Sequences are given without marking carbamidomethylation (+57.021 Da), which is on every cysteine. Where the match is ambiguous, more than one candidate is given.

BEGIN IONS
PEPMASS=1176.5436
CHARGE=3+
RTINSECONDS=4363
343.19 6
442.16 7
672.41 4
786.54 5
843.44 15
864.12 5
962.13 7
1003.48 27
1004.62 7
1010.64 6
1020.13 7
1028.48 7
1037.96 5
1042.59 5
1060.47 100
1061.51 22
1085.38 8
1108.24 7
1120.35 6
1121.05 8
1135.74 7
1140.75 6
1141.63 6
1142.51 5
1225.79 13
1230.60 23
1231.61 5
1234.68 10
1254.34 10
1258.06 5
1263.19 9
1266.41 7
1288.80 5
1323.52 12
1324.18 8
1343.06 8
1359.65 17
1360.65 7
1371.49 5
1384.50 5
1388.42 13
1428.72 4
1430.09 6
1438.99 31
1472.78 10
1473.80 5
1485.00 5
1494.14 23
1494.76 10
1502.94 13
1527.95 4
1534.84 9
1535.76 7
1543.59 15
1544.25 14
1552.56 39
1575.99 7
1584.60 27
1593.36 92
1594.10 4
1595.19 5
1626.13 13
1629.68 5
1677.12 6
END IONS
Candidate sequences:
- NYM[+15.9949]VQTEDQYGFIHEALLEAVGCGNTEVPAR [99%]
Modifications: oxidation on M3
Calculated mass: 3526.6133 Da
Bond coverage: 18 of 30
Source protein: Receptor-type tyrosine-protein phosphatase S (Ptprs, B0V2N1)
Organism: Mus musculus
Observed mass: 3526.609 Da
Ions assigned:
343.19,y3
672.41,y6
786.54,y7
843.44,y8
962.13,y18 2+
1003.48,y9
1004.62,y9 13C
1028.48,b17 2+
1060.47,y10
1061.51,y10 13C
1121.05,y21 2+
1225.79,b21-H2O 2+
1230.60,y12
1231.61,y12 13C
1234.68,b21 2+
1254.34,b22-H2O 2+
1263.19,b22 2+
1266.41,y23 2+
1323.52,y24 2+
1343.06,b23 2+
1359.65,y13
1360.65,y13 13C
1388.42,y25 2+
1428.72,b25 2+
1438.99,y26 2+
1472.78,y14
1473.80,y14 13C
1494.14,y27-NH3 2+ or y27-H2O 2+
1502.94,y27 2+
1534.84,b27-H2O 2+
1543.59,b27 2+ or y28-H2O 2+
1552.56,y28 2+
1584.60,b28-H2O 2+ or b28-NH3 2+
1593.36,b28 2+
1626.13,y29 2+

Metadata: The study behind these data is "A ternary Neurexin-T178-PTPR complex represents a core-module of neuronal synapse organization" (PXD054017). Organisms in this study: Mus musculus and Rattus norvegicus. Sample conditions: material: brain membrane fraction; treatment: affinity purification with anti-NRX1-3; method: Orbitrap Elite, CID top10. For digestion, trypsin was used. Precursor fragmentation: CID. Expect fragment mass errors of up to 0.5 m/z.